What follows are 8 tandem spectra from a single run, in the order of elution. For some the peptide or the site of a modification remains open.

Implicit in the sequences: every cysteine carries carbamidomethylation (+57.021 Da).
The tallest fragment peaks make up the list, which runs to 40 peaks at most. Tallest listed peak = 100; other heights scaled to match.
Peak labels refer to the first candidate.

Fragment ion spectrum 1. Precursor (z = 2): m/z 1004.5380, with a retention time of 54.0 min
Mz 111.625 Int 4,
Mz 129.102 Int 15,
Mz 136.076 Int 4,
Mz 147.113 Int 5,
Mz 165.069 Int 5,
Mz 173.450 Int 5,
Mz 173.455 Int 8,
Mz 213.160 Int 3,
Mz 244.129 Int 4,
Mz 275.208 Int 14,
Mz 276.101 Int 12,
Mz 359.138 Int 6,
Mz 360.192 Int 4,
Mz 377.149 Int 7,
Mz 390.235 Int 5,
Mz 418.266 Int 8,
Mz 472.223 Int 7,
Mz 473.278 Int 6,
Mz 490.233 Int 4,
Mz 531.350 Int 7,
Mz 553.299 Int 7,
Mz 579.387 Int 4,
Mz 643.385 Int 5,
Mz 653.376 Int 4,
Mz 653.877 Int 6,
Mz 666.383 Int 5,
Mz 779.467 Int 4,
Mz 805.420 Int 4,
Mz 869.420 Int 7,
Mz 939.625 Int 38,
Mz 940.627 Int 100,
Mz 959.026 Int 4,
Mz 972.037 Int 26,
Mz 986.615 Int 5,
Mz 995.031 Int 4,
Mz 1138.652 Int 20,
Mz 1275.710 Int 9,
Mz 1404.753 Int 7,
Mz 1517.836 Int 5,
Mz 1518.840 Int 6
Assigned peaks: y1 +K = 147.113, y2 +K = 275.208, y3 +D = 390.235, y4 +Y = 553.299, y5 +L = 666.383, y6 +L = 779.467, y9 +PYV = 1138.652, y10 +H = 1275.710, y11 +E = 1404.753, y12 +L = 1517.836, b2 +M[Oxidation]Q = 276.101, b3 +T = 377.149, b4 +I = 490.233, b7 +LEH = 869.420, y1-H2O = 129.102, b3-H2O = 359.138, b4-H2O = 472.223, b7-CH4SO = 805.420, p-CH4SO²⁺ = 972.037, p-H2O²⁺ = 995.031, internal PYV = 360.192, internal PYVL = 473.278, immonium Y = 136.076, y12 isotope = 1518.840
Shortlist:
  M[Oxidation]QTILEHPYVLLYDKK as its M+1 isotope	firm

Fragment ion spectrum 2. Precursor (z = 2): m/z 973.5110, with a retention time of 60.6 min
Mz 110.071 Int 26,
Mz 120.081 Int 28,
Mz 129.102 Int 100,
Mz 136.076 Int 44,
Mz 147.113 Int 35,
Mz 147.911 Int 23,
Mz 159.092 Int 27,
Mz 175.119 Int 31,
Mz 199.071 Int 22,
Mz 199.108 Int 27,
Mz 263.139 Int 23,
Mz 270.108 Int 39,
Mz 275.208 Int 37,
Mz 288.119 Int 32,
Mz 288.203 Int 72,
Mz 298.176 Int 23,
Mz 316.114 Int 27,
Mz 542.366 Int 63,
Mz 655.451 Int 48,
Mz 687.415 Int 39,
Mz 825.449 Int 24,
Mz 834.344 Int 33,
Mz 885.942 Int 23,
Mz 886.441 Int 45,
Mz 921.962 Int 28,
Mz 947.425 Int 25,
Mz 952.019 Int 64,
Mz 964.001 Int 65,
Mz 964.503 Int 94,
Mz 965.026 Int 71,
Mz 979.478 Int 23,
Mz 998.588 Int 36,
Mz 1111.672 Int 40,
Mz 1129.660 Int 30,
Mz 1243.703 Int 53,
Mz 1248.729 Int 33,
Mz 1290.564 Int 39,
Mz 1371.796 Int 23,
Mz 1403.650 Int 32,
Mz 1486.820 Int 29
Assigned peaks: y1 +K = 147.113, y2 +K = 275.208, y5 +PGI = 542.366, y6 +L = 655.451, y9 +EVD = 998.588, y10 +I = 1111.672, y11 +H = 1248.729, b3 +EGE = 316.114, b7 = 834.344, b8 +I = 947.425, b11 +EVD = 1290.564, b12 +L = 1403.650, y1-H2O = 129.102, a3 = 288.119, p-H2O²⁺ = 964.001, p-NH3²⁺ = 964.503, immonium H = 110.071, immonium F = 120.081, immonium Y = 136.076
Shortlist:
  EGEFAYHIEVDLPGIKK as its M+1 isotope	firm

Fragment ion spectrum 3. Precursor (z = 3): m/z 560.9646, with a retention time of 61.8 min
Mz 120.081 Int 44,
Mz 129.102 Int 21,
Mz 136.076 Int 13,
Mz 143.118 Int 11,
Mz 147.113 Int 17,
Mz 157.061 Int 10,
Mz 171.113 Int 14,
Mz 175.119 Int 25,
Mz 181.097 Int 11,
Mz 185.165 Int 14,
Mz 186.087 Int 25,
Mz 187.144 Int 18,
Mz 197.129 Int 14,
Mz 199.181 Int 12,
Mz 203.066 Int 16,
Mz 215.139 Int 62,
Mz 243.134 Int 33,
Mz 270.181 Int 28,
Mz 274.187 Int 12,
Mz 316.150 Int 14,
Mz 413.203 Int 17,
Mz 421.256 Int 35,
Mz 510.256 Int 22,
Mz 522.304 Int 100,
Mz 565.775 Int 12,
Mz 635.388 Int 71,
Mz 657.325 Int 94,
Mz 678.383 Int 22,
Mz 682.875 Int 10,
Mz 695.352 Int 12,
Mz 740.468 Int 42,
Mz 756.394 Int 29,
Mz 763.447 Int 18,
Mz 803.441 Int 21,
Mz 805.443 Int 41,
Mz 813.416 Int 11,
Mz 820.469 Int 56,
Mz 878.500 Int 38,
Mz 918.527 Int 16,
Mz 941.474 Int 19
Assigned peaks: y1 +K = 147.113, y8 = 805.443, y9 +L = 918.527, y13²⁺ = 682.875, b2 +SD = 203.066, b3 +L = 316.150, y1-H2O = 129.102, immonium F = 120.081
Shortlist:
  SDLLEGFLGTSVEGKK as its M+1 isotope	fair

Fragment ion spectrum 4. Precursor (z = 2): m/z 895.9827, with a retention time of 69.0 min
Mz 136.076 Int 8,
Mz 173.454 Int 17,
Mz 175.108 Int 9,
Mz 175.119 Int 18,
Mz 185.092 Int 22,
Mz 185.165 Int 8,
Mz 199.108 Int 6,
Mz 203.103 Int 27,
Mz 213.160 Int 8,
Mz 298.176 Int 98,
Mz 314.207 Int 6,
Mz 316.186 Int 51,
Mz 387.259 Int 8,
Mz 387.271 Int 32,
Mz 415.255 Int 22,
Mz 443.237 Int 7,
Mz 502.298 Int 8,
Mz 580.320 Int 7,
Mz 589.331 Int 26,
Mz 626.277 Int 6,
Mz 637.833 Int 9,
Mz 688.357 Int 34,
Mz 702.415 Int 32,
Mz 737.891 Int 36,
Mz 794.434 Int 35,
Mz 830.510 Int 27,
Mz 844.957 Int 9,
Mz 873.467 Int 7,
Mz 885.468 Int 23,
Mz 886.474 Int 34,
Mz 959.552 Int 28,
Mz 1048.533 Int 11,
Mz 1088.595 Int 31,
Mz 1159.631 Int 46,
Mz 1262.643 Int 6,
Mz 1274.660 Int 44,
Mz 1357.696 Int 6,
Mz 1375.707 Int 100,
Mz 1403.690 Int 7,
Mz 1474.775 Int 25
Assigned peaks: y1 +R = 175.119, y3 +VL = 387.271, y4 +D = 502.298, y5 +S = 589.331, y6 +L = 702.415, y7 +K = 830.510, y8 +E = 959.552, y9 +E = 1088.595, y10 +A = 1159.631, y10²⁺ = 580.320, y11 +D = 1274.660, y11²⁺ = 637.833, y12 +T = 1375.707, y12²⁺ = 688.357, y13 +V = 1474.775, y13²⁺ = 737.891, y14²⁺ +L = 794.434, y15²⁺ +T = 844.957, b2 +TT = 203.103, b3 +L = 316.186, b4 +V = 415.255, b13 = 1403.690, y12-H2O = 1357.696, b2-H2O = 185.092, b3-H2O = 298.176, a2 = 175.108, a4 = 387.259, p-H2O²⁺ = 886.474, internal LV-CO = 185.165, internal LV = 213.160, internal TLV = 314.207
Shortlist:
  TTLVTDAEEKLSDVLR as its M+1 isotope	firm

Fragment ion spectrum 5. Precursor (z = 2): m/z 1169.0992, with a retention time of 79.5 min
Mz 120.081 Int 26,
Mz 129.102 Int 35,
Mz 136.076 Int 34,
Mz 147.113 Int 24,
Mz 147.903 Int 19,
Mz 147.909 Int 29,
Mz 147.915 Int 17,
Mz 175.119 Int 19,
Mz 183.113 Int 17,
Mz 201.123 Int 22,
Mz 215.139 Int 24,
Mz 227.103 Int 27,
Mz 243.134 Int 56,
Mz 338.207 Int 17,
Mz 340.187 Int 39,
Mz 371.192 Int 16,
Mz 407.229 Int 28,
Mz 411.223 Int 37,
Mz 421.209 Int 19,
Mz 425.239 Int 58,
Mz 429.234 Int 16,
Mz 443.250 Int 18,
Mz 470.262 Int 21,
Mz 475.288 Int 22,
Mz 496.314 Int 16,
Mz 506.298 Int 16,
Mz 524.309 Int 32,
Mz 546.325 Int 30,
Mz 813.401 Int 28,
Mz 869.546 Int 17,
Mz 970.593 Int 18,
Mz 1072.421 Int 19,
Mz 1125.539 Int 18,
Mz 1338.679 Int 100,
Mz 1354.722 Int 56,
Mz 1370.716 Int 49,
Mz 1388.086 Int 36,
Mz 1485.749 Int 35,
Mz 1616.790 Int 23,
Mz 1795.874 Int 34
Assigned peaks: y1 +K = 147.113, y5 = 475.288, y6 +A = 546.325, y9 +PII = 869.546, y10 +T = 970.593, y14 = 1370.716, y17 +YDF = 1795.874, b2 +EL = 243.134, b4 +LS = 443.250, y1-H2O = 129.102, b3-H2O = 338.207, b4-H2O = 425.239, b5-H2O = 524.309, a2 = 215.139, immonium F = 120.081, immonium Y = 136.076
Shortlist:
  ELLSVYDFP[Oxidation]GDDTPIIAGSALK	speculative

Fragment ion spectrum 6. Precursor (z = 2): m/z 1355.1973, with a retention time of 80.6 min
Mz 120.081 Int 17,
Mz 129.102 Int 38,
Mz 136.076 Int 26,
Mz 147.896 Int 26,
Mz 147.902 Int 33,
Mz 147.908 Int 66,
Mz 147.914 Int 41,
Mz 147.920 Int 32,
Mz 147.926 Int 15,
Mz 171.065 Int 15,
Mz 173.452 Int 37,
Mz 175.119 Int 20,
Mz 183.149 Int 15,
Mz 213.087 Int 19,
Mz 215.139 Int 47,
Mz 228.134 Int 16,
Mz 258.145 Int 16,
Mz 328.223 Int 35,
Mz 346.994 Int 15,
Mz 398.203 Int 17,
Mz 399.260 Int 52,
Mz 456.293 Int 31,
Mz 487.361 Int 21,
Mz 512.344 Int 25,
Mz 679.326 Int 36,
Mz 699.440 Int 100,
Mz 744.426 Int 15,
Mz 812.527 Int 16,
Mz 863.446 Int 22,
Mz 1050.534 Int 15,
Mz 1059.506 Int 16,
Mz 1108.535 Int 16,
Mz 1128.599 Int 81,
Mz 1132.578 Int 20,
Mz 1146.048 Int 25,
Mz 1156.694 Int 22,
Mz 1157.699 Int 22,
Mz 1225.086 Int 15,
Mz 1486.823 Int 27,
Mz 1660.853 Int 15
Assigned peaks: y4 = 487.361, y6 +PD = 699.440, y7 +I = 812.527, y11 = 1156.694, b2 +TL = 215.139, b3 +I = 328.223, b4 +A = 399.260, b5 +I = 512.344, y1-H2O = 129.102, internal GTV = 258.145, immonium Y = 136.076, y11 isotope = 1157.699
Shortlist:
  TLIAIMENYQMEDGTVSIPDVLKK as its M+1 isotope	tentative
  TLIAIMENYQ[Deamidated]MEDGTVSIPDVLKK	speculative
  TLIAIMEN[Deamidated]YQMEDGTVSIPDVLKK	speculative

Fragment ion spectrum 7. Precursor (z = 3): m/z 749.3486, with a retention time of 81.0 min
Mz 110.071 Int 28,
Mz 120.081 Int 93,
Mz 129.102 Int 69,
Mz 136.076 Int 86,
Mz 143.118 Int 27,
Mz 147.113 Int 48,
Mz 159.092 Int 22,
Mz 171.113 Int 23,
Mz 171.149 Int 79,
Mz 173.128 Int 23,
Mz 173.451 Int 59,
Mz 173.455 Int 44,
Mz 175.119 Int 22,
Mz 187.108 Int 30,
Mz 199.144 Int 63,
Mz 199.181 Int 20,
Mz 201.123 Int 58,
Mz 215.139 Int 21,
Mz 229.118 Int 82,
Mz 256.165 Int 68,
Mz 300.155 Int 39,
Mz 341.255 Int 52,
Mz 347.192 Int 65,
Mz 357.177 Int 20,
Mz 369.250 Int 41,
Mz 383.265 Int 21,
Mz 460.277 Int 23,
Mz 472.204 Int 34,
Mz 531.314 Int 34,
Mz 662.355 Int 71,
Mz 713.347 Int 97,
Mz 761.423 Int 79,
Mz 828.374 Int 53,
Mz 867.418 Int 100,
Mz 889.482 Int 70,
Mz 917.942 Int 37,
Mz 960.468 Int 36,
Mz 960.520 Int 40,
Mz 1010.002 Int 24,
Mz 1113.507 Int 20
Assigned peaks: y1 +K = 147.113, y7 = 713.347, y7²⁺ = 357.177, y8 +D = 828.374, y11 +N[Deamidated]GI = 1113.507, b4 = 472.204, y1-H2O = 129.102, a2 = 187.108, immonium F = 120.081
Shortlist:
  DVQEICQIFN[Deamidated]GIDPADEGPK	fair

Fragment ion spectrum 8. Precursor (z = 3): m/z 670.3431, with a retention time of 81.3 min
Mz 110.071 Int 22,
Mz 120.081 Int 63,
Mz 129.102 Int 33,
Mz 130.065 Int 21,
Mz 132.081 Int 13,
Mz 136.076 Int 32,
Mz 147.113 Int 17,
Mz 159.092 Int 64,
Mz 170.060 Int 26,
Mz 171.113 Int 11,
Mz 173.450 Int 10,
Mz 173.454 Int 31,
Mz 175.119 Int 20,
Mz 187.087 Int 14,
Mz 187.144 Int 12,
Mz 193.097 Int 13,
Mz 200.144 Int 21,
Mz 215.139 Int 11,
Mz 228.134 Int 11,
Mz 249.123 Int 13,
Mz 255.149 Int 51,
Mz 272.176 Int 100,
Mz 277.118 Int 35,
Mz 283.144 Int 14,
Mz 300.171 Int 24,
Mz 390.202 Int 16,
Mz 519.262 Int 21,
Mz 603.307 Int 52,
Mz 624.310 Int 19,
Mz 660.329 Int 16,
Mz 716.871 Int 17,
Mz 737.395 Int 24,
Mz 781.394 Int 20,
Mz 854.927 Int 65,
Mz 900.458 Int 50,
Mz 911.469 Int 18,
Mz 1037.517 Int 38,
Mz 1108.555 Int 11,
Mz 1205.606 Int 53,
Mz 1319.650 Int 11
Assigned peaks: y1 +R = 175.119, y5 = 624.310, y6 +I = 737.395, y8 +HY = 1037.517, y8²⁺ = 519.262, y10 +PA = 1205.606, y10²⁺ = 603.307, y11 +N = 1319.650, y11²⁺ = 660.329, y12²⁺ +L = 716.871, y13²⁺ +E = 781.394, y14²⁺ +F = 854.927, y15²⁺ +L = 911.469, b2 +WL = 300.171, b7 = 900.458, b9 +AH = 1108.555, a2 = 272.176, internal IT-CO = 187.144, internal IT = 215.139, internal LN = 228.134, internal FE-CO = 249.123, internal FE = 277.118, internal LFE = 390.202, immonium H = 110.071, immonium F = 120.081, immonium Y = 136.076, immonium W = 159.092
Shortlist:
  WLFELNPAHYITQGYR as its M+1 isotope	firm

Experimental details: The study covers Sulfurospirillum multivorans and Sulfurospirillum cavolei NBRC 109482. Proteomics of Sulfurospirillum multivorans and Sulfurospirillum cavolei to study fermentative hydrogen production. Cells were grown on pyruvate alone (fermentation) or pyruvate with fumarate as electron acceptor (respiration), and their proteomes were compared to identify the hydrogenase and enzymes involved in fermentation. Cells lysed by bead mill; crude extract run briefly into SDS gel, band excised, reduced, alkylated, trypsin digested, ZipTip desalted; nano-LC C18 90 min gradient, Orbitrap Fusion DDA with HCD. Recorded for this sample: material: cells; extract: crude extract, short SDS gel cleanup. Proteins were proteolysed with trypsin. Peptides were fragmented with HCD and the spectra were recorded on Orbitrap Fusion.